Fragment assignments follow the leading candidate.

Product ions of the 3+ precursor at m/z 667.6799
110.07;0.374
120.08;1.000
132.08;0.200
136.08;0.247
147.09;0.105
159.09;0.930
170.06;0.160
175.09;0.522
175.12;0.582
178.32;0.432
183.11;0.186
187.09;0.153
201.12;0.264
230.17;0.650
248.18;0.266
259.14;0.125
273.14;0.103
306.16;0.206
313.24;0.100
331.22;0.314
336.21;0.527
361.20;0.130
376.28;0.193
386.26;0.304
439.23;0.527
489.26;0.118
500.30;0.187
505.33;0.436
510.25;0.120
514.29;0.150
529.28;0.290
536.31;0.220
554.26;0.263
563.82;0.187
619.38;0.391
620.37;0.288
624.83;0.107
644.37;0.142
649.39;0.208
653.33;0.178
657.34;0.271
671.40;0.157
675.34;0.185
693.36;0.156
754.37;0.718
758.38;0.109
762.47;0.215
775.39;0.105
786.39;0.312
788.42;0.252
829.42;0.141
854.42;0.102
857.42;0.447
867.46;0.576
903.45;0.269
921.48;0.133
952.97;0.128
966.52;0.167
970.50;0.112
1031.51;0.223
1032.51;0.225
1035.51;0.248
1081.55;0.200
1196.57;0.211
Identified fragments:
175.12 → y1 +R
439.23 → y3 +YT
554.26 → y4 +D
653.33 → y5 +V
754.37 → y6 +T
867.46 → y7 +L
966.52 → y8 +V
1081.55 → y9 +D
1196.57 → y10 +D
505.33 → b2 +FK[+229.1629]
619.38 → b3 +N
1035.51 → b6 +WDD
259.14 → y2-NH3
903.45 → b5-NH3
183.11 → internal TV-H2O
201.12 → internal TV
120.08 → Imm-F
136.08 → Imm-Y
159.09 → Imm-W
230.17 → intact tag
Matches:
1. FK[+229.1629]NWDDVLTVDYTR | 99%
PTMs: a TMT 6/10/11-plex tag on K2; Bonds covered: 11 of 13; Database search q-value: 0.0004; Protein match: Protein flightless-1 homolog (FLII, Q13045); Protein positions: 835-848; Taxon: Homo sapiens; Residues whose order the peaks leave open: F1-K2, Y12-T13

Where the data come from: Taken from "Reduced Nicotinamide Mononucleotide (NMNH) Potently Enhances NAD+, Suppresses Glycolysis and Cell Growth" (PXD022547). Material from Homo sapiens was analysed. Proteins were cut into peptides with trypsin. Precursors were fragmented using HCD; instrument: Orbitrap Fusion Lumos.